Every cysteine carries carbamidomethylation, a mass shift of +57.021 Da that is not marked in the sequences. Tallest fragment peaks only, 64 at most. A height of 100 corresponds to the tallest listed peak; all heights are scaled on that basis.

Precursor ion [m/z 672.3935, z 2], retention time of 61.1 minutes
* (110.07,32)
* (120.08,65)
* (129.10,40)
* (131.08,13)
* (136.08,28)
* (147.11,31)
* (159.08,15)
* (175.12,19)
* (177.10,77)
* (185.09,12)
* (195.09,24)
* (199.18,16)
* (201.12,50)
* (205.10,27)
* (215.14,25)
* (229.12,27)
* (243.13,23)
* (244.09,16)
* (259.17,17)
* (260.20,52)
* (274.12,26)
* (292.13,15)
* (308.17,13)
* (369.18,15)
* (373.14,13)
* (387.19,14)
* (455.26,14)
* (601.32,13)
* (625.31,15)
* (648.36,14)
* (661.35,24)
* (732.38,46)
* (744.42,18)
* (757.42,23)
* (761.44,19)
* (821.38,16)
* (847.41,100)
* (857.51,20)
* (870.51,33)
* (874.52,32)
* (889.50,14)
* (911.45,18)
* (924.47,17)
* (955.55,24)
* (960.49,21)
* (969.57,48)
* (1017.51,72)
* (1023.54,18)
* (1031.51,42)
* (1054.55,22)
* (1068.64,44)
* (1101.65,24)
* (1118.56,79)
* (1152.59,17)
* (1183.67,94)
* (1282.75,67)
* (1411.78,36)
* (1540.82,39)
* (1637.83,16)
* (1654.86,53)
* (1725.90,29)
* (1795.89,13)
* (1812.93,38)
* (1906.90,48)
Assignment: LEAGVILTGTEIK
Chance of being right: 90%
Mods: none; Elemental formula: C60H106N14O20; Error: +1.2 ppm; Cleavages seen: 7 of 12; Neutral mass: 1342.772 Da
Marked peaks:
* (110.07,32) <unassigned>
* (120.08,65) <unassigned>
* (129.10,40) <y1-H2O+>
* (131.08,13) <unassigned>
* (136.08,28) <unassigned>
* (147.11,31) <y1+>
* (159.08,15) <unassigned>
* (175.12,19) <unassigned>
* (177.10,77) <unassigned>
* (185.09,12) <unassigned>
* (195.09,24) <unassigned>
* (199.18,16) <unassigned>
* (201.12,50) <unassigned>
* (205.10,27) <unassigned>
* (215.14,25) <a2+>
* (229.12,27) <unassigned>
* (243.13,23) <b2+>
* (244.09,16) <unassigned>
* (259.17,17) <unassigned>
* (260.20,52) <y2+>
* (274.12,26) <unassigned>
* (292.13,15) <unassigned>
* (308.17,13) <unassigned>
* (369.18,15) <unassigned>
* (373.14,13) <unassigned>
* (387.19,14) <unassigned>
* (455.26,14) <unassigned>
* (601.32,13) <unassigned>
* (625.31,15) <unassigned>
* (648.36,14) <y6+>
* (661.35,24) <unassigned>
* (732.38,46) <unassigned>
* (744.42,18) <unassigned>
* (757.42,23) <unassigned>
* (761.44,19) <y7+>
* (821.38,16) <unassigned>
* (847.41,100) <unassigned>
* (857.51,20) <unassigned>
* (870.51,33) <unassigned>
* (874.52,32) <y8+>
* (889.50,14) <unassigned>
* (911.45,18) <unassigned>
* (924.47,17) <unassigned>
* (955.55,24) <b10+>
* (960.49,21) <unassigned>
* (969.57,48) <unassigned>
* (1017.51,72) <unassigned>
* (1023.54,18) <unassigned>
* (1031.51,42) <unassigned>
* (1054.55,22) <unassigned>
* (1068.64,44) <unassigned>
* (1101.65,24) <y11+>
* (1118.56,79) <unassigned>
* (1152.59,17) <unassigned>
* (1183.67,94) <unassigned>
* (1282.75,67) <unassigned>
* (1411.78,36) <unassigned>
* (1540.82,39) <unassigned>
* (1637.83,16) <unassigned>
* (1654.86,53) <unassigned>
* (1725.90,29) <unassigned>
* (1795.89,13) <unassigned>
* (1812.93,38) <unassigned>
* (1906.90,48) <unassigned>
Looks chimeric with: GFSANEEVDVVIRPEDLK, 3+, precursor 673.01. Ions: b2+ 205.10, b3+ 292.13, y5+ 601.32, y6+ 757.42, y7+ 870.51, y8+ 969.57, y9+ 1068.64, y10+ 1183.67, y12+ 1411.78, y13+ 1540.82, y14+ 1654.86, y15+ 1725.90, y16+ 1812.93

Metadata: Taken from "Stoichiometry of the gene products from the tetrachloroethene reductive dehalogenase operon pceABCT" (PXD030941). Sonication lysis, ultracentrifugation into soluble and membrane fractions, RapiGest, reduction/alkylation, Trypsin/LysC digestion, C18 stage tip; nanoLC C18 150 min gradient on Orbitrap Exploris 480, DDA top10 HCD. Proteins were cut into peptides with trypsin. The peptides were measured on Orbitrap Exploris 480.